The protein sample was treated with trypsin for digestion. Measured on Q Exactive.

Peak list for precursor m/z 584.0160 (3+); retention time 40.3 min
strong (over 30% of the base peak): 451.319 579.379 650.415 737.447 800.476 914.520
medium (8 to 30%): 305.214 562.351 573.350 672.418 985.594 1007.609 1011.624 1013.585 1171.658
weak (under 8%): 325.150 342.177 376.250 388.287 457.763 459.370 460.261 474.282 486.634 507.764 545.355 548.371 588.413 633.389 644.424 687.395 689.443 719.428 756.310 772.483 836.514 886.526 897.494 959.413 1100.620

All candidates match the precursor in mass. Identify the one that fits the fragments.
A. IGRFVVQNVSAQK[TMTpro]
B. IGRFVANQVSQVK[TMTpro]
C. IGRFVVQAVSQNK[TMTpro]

Answer: A

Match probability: 99%
Ions assigned:
mz,ion
451.319,y1
579.379,y2
650.415,y3
737.447,y4
836.514,y5
474.282,b4
573.350,b5
672.418,b6
800.476,b7
914.520,b8
457.763,b8(2+)
1013.585,b9
1100.620,b10
1171.658,b11
562.351,y2-NH3
633.389,y3-NH3
897.494,b8-NH3
545.355,a5
644.424,a6
772.483,a7
886.526,a8
985.594,a9
342.177,int VQN
305.214,whole tag